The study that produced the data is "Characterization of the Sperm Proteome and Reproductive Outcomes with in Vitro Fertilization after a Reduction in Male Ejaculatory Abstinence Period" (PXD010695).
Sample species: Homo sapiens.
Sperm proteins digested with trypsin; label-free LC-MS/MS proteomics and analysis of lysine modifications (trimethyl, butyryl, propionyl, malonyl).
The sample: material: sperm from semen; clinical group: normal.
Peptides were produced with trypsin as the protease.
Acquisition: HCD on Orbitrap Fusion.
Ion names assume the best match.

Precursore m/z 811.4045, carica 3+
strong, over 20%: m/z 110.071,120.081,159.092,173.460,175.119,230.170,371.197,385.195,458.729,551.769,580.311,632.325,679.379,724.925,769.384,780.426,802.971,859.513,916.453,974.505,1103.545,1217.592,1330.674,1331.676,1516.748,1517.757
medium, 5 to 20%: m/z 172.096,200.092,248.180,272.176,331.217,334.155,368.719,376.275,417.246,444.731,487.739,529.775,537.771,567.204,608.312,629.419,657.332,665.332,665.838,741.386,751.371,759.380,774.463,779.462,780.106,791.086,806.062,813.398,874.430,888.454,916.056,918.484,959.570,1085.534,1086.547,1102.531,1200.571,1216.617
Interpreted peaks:
110.071  imm. H
120.081  imm. F
159.092  imm. W
175.119  y1
230.170  whole tag
331.217  b1
334.155  internal FW
385.195  b4^2
417.246  y3
458.729  b5^2
551.769  b6^2
580.311  y4
608.312  b7^2
632.325  b3
657.332  y11-17^2
665.332  b8^2
665.838  y11^2
679.379  y5
741.386  a4
751.371  b4-18
769.384  b4
780.426  y6
888.454  a5
916.453  b5
974.505  y8
1085.534  y9-18
1102.531  b6
1103.545  y9
1200.571  y10-17
1217.592  y10
1330.674  y11
1331.676  y11 iso1
1516.748  y12
1517.757  y12 iso1
Putative peptide: (+229.16)-TWDHFWLNEGHTVYLER (0.99)
Elemental formula: C111[13C]4H159N28[15N]O30 | Monoisotopic mass: 2431.1912 Da | Precursor mass error: +0.2 ppm | Bond coverage: 13 of 16 | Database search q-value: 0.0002 | Protein match: Leukotriene A-4 hydrolase (LTA4H, P09960) | Taxon: Homo sapiens | Measured neutral mass: 2431.192 Da | Order not shown by the fragments: W2-D3, G10-H11, L15-E16